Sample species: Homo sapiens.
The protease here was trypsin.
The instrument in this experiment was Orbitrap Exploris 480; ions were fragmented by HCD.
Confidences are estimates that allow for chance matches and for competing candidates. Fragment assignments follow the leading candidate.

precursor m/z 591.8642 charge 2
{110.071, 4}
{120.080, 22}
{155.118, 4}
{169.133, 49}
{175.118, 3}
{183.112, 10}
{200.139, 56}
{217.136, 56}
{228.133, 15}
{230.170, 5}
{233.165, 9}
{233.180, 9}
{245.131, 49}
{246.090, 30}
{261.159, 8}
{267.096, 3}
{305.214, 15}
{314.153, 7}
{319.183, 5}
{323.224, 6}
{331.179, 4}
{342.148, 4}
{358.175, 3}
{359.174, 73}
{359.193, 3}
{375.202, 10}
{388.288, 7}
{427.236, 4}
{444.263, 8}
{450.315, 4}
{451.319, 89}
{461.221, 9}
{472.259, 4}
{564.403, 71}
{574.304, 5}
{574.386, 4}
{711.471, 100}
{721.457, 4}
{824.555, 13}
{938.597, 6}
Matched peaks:
mz,ion
451.319,y(1)
564.403,y(2)
711.471,y(3)
824.555,y(4)
938.597,y(5)
245.131,b(2)
359.174,b(3)
472.259,b(4)
342.148,b(3)-NH3
217.136,a(2)
331.179,a(3)
444.263,a(4)
200.139,internal NI-CO
228.133,internal NI
233.165,internal IF-CO
246.090,internal MN
261.159,internal IF
375.202,internal NIF
120.080,Imm-F
305.214,tag ion
Peptide call: LMNIFLK(tmtpro)
Confidence in the match: very strong
PTMs: a TMTpro tag on K7 | Monoisotopic mass: 1181.7167 Da | Mass error: -2.4 ppm | Share of listed intensity explained: 81% | Species: Homo sapiens | Measured neutral mass: 1181.714 Da | Order not shown by the fragments: L1-M2